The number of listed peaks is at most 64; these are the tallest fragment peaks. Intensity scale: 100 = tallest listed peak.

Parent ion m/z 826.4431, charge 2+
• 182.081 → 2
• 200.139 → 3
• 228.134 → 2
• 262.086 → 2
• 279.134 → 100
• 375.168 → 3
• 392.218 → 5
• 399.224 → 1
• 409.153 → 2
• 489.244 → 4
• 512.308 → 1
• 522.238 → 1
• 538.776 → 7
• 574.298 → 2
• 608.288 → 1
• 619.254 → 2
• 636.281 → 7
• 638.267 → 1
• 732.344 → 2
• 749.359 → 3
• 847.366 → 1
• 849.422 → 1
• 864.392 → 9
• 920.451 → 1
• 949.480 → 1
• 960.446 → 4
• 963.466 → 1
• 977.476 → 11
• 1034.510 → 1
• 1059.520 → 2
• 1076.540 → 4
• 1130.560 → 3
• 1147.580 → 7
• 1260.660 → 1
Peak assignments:
y(2) 279.13
b(8) 977.48
b(7) 864.39
b(5) 636.28
b(10) 1147.58
y(3) 392.22
b(8)-NH3 960.45
b(9) 1076.54
a(2) 200.14
b(3) 375.17
b(6) 749.36
b(10)-NH3 1130.56
y(1) 182.08
b(2) 228.13
internal-M[Oxidation]N 262.09
internal-M[Oxidation]NF 409.15
b(5)-NH3 619.25
b(6)-NH3 732.34
b(9)-NH3 1059.52
internal-DIVA 399.22
internal-IM[Oxidation]NF 522.24
a(5) 608.29
b(7)-NH3 847.37
a(8) 949.48
b(11) 1260.66
Suggested sequence: NIM[Oxidation]NFIDIVAIIPY
Est. probability: 0.99
Not ruled out: none
PTMs: oxidation on M3
Calculated monoisotopic mass: 1650.8691 Da
Error: +1.5 ppm
Backbone bonds with an ion: 11 of 13
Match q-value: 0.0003
Observed mass: 1650.872 Da
Stretches of unproven order: N1-I2, N4-F5

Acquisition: Source organism: Mus musculus. Experimental condition: material: brain. The protease used was trypsin. Acquired on Q Exactive.